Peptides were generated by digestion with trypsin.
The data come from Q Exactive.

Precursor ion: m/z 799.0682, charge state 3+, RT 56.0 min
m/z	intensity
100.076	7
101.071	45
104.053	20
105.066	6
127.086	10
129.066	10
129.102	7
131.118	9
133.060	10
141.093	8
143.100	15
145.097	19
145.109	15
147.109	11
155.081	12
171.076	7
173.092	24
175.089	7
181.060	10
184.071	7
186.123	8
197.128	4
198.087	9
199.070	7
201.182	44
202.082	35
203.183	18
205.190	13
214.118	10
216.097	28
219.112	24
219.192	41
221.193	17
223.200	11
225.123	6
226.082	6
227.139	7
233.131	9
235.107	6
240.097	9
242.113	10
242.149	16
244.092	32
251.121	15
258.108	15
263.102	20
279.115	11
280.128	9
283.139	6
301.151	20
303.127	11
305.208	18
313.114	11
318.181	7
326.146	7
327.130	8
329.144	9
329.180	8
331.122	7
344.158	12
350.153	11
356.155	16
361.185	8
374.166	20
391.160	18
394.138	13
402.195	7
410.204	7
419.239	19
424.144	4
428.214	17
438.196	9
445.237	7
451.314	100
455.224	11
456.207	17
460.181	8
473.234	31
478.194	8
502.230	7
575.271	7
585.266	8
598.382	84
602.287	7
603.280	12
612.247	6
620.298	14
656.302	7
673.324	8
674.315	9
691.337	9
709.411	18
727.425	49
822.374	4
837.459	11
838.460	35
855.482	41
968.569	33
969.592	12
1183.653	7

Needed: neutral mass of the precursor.
First m/z − 1.00728, then × 3: 2394.183 Da.

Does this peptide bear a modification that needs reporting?
Yes, this peptide carries an iTRAQ 8-plex tag on K18.

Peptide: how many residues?
18 residues in total.

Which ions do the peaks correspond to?
m/z 451.314: y1+ +K(+304.21)
m/z 598.382: y2+ +F
m/z 727.425: y3+ +E
m/z 855.482: y4+ +Q
m/z 968.569: y5+ +I
m/z 1183.653: y7+ +SQ
m/z 173.092: b2+ +AT
m/z 374.166: b4+ +SN
m/z 473.234: b5+ +V
m/z 620.298: b6+ +F
m/z 691.337: b7+ +A
m/z 822.374: b8+ +M
m/z 709.411: y3-H2O+
m/z 837.459: y4-H2O+
m/z 838.460: y4-NH3+
m/z 419.239: y4-H2O++
m/z 155.081: b2-H2O+
m/z 242.113: b3-H2O+
m/z 356.155: b4-H2O+
m/z 455.224: b5-H2O+
m/z 456.207: b5-NH3+
m/z 602.287: b6-H2O+
m/z 603.280: b6-NH3+
m/z 673.324: b7-H2O+
m/z 674.315: b7-NH3+
m/z 145.097: a2+
m/z 445.237: a5+
m/z 184.071: int. SN-H2O
m/z 186.123: int. NV-CO
m/z 198.087: int. QS-H2O
m/z 202.082: int. SN
m/z 214.118: int. NV
m/z 216.097: int. QS
m/z 219.112: int. FA
m/z 235.107: int. FD-CO
m/z 240.097: int. QE-H2O
m/z 242.149: int. QI
m/z 244.092: int. DQ
m/z 251.121: int. MF-CO
m/z 258.108: int. QE
m/z 263.102: int. FD
m/z 279.115: int. MF
m/z 283.139: int. SNV-H2O
m/z 301.151: int. SNV
m/z 303.127: int. TSN
m/z 313.114: int. DQS-H2O
m/z 318.181: int. VFA
m/z 329.180: int. SQI
m/z 331.122: int. DQS
m/z 350.153: int. FAM
m/z 361.185: int. NVF
m/z 391.160: int. FDQ
m/z 394.138: int. MFD
m/z 402.195: int. TSNV
m/z 478.194: int. FDQS
m/z 101.071: imm(Q)
m/z 104.053: imm(M)

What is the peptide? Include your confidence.
ATSNVFAMFDQSQIQEFK(+304.21)
Reliability: 0.99

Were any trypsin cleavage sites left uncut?
No site was missed.